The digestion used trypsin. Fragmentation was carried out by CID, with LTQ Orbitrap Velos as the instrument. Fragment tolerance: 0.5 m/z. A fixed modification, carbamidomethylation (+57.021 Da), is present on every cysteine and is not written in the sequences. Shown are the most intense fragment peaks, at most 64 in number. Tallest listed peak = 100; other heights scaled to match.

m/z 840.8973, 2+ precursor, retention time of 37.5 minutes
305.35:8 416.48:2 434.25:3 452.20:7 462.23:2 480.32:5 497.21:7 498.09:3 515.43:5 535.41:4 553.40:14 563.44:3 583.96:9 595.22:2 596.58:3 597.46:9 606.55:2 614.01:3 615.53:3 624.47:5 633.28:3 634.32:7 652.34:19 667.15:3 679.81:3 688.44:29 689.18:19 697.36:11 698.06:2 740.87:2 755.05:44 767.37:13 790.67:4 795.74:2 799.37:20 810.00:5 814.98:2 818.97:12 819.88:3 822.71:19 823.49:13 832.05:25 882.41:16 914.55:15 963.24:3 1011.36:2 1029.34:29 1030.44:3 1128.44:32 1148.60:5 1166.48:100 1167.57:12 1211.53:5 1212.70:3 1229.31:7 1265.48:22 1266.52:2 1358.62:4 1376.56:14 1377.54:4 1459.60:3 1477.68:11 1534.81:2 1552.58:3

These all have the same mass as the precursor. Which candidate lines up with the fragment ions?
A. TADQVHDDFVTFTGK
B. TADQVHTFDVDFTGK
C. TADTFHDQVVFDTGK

Answer: A

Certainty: secure
Annotation: y10 1166.48 | y13^2 755.05 | b10 1128.44 | y12-18^2 688.44 | b9 or y9 1029.34 | precursor-18^2 832.05 | y11 1265.48 | y7 799.37 | y6 or b6 652.34 | b8 882.41 | y8 914.55 | y5 553.40 | b12 1376.56 | b7 767.37 | y10 isotope 1167.57 | b13 1477.68 | y12^2 697.36 | y10^2 583.96 | y3 305.35 | y4 452.20 | b5-18 497.21 | b11-18 1211.53 | y10-18 1148.60 | b12 isotope 1377.54 | b12-18 1358.62 | y4-18 434.25 | y11^2 633.28 | b11-18 isotope 1212.70 | b13-18 1459.60 | y11 isotope 1266.52 | b14 1534.81